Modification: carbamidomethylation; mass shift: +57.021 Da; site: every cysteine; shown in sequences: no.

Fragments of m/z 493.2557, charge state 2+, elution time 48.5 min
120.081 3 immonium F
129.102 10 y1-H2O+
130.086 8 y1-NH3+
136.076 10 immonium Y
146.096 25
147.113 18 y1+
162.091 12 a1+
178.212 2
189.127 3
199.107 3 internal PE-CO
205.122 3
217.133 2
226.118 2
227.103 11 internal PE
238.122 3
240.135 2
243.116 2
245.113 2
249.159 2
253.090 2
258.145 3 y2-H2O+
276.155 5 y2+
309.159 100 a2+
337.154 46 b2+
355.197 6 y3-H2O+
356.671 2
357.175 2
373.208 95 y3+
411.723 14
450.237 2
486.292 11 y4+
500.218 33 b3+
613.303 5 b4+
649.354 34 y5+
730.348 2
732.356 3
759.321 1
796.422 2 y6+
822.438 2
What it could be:
1. [Delta:H(2)C(2)]-YFYIPEK - very likely, 85%
2. anything else - long shot, 15%
Modifications: an acetaldehyde adduct on the N-terminus
Calculated monoisotopic mass: 984.4957 Da
Share of listed intensity explained: 84%
Backbone bonds with an ion: 6 of 6
Observed mass: 984.497 Da
Residues whose order the peaks leave open: none

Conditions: Acquisition details: instrument Orbitrap Fusion ETD, fragmentation HCD. Source: synthetic peptides.